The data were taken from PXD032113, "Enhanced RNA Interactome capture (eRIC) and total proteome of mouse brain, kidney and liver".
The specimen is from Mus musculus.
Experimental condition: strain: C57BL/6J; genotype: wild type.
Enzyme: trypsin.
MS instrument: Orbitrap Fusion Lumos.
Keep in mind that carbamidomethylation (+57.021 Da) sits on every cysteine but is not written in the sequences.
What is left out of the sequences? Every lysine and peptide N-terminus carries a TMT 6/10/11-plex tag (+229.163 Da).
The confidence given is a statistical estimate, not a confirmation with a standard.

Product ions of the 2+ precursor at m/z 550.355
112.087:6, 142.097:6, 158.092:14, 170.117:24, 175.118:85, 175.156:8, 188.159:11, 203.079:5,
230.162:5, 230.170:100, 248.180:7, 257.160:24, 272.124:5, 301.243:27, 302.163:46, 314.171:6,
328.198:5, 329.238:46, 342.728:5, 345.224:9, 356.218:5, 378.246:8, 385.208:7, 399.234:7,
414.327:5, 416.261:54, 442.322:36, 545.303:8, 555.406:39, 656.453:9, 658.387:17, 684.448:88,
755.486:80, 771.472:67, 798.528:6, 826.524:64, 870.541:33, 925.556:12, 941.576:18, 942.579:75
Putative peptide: VLLEAAVR - 0.99
PTMs: only the fixed ones
Chemical formula: C47[13C]4H91N12[15N]O13
Cleavages seen: 7 of 7
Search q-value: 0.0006
Precursor neutral mass: 1098.695 Da
Fragment annotation: 112.087 imm R-NH3; 158.092 y1-NH3; 175.118 y1; 230.170 whole tag; 257.160 y2-NH3; 272.124 int EAA; 301.243 a1; 314.171 int LEA; 328.198 y3-NH3; 329.238 b1; 345.224 y3; 356.218 int LLE; 385.208 int LEAA; 399.234 y4-NH3; 414.327 a2; 416.261 y4; 442.322 b2; 545.303 y5; 555.406 b3; 656.453 a4; 658.387 y6; 684.448 b4; 755.486 b5; 771.472 y7; 798.528 a6; 826.524 b6